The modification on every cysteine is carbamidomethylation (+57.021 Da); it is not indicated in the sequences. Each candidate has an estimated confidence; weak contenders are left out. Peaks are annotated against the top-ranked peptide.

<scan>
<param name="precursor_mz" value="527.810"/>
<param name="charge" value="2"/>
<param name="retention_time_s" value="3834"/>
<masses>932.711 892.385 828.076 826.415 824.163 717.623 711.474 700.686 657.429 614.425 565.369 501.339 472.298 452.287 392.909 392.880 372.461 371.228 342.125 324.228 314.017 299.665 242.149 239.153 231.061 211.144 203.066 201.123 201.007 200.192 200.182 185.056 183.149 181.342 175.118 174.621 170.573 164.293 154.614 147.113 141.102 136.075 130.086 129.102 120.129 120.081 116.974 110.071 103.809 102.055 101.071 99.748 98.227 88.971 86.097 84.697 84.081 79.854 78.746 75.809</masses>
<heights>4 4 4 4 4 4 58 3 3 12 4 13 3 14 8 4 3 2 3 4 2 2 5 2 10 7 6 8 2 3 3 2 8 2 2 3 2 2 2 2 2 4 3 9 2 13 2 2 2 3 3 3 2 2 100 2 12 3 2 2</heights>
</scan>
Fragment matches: {"y1": 147.113, "y4": 501.339, "y5": 614.425, "y6": 711.474, "b2": 231.061, "y1-H2O": 129.102, "y1-NH3": 130.086, "y3-NH3": 371.228, "a2": 203.066, "IP-CO internal": 183.149, "IP internal": 211.144, "LQ internal": 242.149, "IPI internal": 324.228, "PILQ internal": 452.287, "PILQL internal": 565.369, "imm. K-NH3": 84.081, "imm. L/I": 86.097, "imm. Q": 101.071}
Proposed peptide: DDIPILQLK (99%)
Molecular formula: C48H83N11O15
Neutral mass: 1053.605 Da

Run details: The sample was taken from Schistosoma mansoni. Proteins were cut into peptides with trypsin. Instrument for these spectra: Q Exactive HF.